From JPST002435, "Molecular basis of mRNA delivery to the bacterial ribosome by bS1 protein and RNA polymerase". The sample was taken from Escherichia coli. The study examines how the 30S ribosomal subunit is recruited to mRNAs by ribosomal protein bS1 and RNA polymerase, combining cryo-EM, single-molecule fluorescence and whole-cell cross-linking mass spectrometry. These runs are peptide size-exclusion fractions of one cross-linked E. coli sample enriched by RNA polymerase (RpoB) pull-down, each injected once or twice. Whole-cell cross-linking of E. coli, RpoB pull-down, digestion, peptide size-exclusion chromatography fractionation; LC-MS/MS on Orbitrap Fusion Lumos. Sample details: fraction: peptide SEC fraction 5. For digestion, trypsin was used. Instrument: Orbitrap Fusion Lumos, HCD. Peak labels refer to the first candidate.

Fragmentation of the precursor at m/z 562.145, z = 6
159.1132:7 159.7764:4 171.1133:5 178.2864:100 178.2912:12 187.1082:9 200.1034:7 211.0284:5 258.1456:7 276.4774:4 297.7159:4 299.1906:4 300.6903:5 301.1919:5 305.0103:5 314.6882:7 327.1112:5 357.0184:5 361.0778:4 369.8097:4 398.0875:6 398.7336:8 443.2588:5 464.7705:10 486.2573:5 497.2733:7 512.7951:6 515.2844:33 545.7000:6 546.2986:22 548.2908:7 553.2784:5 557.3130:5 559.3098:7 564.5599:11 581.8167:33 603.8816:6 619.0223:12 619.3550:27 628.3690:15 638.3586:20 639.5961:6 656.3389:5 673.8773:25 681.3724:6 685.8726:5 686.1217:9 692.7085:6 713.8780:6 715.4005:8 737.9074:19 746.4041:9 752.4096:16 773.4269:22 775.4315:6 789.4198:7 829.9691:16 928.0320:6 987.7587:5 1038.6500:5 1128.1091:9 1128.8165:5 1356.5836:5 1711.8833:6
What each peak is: 581.8167 -> y11^2, 515.2844 -> b5, 673.8773 -> y13^2, 773.4269 -> y15^2, 546.2986 -> y10^2, 638.3586 -> y12^2, 737.9074 -> y14^2, 752.4096 -> y22^3, 829.9691 -> y16^2, 628.3690 -> b6, 619.0223 -> y18^3, 1128.1091 -> y22^2, 187.1082 -> SV internal, 715.4005 -> b7, 398.7336 -> b8-18^2, 159.1132 -> SV-28 internal, 200.1034 -> AQ internal, 497.2733 -> b5-18, 559.3098 -> p-17^6, 258.1456 -> b5^2, 314.6882 -> b6^2, 713.8780 -> b14^2, 928.0320 -> y18^2, 443.2588 -> b9^2, 557.3130 -> b11^2, 171.1133 -> VA internal
Suggested sequence: GKTDLISVAVEPTDSPVIAQALAGEEIKPGPHK
Conf.: 90%
Other candidates: none
Modified residues: none; Elemental formula: C149H247N39O49; Matched intensity: 50%; Backbone bonds with an ion: 14 of 32; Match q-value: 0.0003; From protein: Cysteine synthase A (cysK, P0ABK6); Location: 194-226; Measured neutral mass: 3366.826 Da; Order not fixed by the main ion series: G1-L5, V8-A9, V10-E11, P12-D14, P16-V17, G24-K33